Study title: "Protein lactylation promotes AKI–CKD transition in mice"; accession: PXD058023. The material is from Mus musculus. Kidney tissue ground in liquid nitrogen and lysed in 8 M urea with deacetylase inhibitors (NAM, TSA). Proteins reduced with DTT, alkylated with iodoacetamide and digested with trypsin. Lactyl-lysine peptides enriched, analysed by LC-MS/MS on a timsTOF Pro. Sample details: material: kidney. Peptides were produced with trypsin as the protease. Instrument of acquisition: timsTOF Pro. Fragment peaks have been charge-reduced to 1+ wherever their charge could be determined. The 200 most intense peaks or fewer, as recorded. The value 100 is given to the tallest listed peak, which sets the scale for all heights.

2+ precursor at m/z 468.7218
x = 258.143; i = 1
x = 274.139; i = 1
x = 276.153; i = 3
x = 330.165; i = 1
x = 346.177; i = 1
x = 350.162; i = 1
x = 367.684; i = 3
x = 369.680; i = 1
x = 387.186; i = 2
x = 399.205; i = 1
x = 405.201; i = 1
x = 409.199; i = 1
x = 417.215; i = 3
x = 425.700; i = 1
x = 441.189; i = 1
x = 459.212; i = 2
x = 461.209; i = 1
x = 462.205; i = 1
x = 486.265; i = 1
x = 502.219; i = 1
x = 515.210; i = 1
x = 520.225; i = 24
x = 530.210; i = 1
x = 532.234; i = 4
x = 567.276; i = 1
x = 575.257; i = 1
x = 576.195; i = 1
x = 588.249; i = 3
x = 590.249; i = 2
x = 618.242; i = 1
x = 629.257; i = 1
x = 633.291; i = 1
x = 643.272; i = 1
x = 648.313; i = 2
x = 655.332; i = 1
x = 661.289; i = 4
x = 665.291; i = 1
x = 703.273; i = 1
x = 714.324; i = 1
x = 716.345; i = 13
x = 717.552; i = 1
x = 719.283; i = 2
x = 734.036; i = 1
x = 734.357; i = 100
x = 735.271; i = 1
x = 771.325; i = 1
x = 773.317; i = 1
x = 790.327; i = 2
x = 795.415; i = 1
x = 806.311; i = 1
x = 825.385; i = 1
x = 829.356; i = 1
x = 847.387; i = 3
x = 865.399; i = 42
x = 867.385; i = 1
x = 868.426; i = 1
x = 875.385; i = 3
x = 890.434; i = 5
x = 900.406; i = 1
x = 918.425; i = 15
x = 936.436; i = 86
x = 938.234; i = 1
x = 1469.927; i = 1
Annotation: y(2)-H2O (258.14), y(2) (276.15), int K[+86.0368]D (330.17), y(5)++ (367.68), y(3)-H2O (387.19), b(3)-H2O (399.21), y(3) (405.20), b(3) (417.22), int K[+86.0368]DE (459.21), int MK[+86.0368]D (461.21), y(4)-H2O (502.22), b(4)-NH3 (515.21), y(4) (520.23), b(4) (532.23), int K[+86.0368]DEE (588.25), int MK[+86.0368]DE (590.25), a(5) (633.29), b(5)-H2O (643.27), b(5) (661.29), y(5)-H2O (716.35), y(5) (734.36), b(6)-NH3 (773.32), b(6) (790.33), y(6)-H2O (847.39), y(6) (865.40), prec (936.44)
Suggested sequence: AMK[+86.0368]DEEK, 90%
Mods: hydroxyisobutyrylation on K3 | Molecular formula: C38H65N9O16S | Theoretical neutral mass: 935.4270 Da | Precursor mass error: +2.2 ppm | Share of listed intensity explained: 86% | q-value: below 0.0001 | Neutral mass: 935.429 Da | Order taken from the database: none